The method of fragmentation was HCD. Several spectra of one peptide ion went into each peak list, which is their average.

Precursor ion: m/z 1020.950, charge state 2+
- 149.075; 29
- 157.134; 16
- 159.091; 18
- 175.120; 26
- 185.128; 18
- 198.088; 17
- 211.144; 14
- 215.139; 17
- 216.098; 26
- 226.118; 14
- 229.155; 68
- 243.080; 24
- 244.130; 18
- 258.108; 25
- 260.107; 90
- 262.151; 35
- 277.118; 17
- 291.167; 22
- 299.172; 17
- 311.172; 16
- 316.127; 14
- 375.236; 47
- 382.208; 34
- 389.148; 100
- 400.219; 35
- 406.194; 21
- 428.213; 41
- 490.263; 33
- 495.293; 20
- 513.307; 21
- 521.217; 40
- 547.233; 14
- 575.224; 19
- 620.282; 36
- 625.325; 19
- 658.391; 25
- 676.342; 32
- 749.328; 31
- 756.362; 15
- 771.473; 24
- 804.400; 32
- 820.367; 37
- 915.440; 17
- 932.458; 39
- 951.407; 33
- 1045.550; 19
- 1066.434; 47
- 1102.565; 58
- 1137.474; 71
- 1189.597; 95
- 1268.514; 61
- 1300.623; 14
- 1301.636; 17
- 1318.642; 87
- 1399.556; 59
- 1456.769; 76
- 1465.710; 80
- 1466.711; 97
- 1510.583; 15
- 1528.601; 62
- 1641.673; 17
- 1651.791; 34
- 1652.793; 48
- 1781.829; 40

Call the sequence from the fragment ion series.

The precursor has m/z 1020.950 and charge 2+, which gives a neutral mass of 2039.885 Da.

Take water plus a proton (19.018) as the start and read the y series from the C-terminus:
y 291.167: +272.149 = a stretch of undetermined residues
y 406.194: +115.027 = D
y 521.217: +115.023 = D
y 620.282: +99.065 = V
y 749.328: +129.046 = E
y 820.367: +71.039 = A
y 951.407: +131.040 = M
y 1066.434: +115.027 = D
y 1137.474: +71.040 = A
y 1268.514: +131.040 = M
y 1399.556: +131.042 = M
y 1528.601: +129.045 = E
y 1641.673: +113.072 = L/I
What remains between the final y ion and the whole peptide (MH+)? 399.22 = a stretch of undetermined residues

b ladder, starting at 1.007 for a proton, read from the N-terminus:
b2 185.128: +184.121 = a gap (could be A + L/I, in either order)
b3 299.172: +114.044 = N
b4 400.219: +101.047 = T
b5 513.307: +113.088 = L/I

Partial sequence: (184.121 Da)NTLEMMADMAEVDD(272.149 Da). Mass does not tell L from I, so L stands for either.

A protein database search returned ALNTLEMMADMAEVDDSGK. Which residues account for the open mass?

The gap of 184.121 is AL, calculated 184.121.
The gap of 272.149 is SGK, calculated 272.148.
Total: 2039.885 Da calculated, 2039.885 Da from the precursor.

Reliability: high, 99%
Peaks accounted for:
389.148  int ADMA
1137.474  y11
1528.601  y14
1268.514  y12
1399.556  y13
1066.434  y10
521.217  y5
820.367  y8
620.282  y6
400.219  b4
382.208  b4-H2O
951.407  y9
749.328  y7
291.167  y3
513.307  b5
406.194  y4
495.293  b5-H2O
625.325  b6-NH3
185.128  b2
1641.673  y15
299.172  b3
157.134  a2
1510.583  y14-H2O
756.362  b7-NH3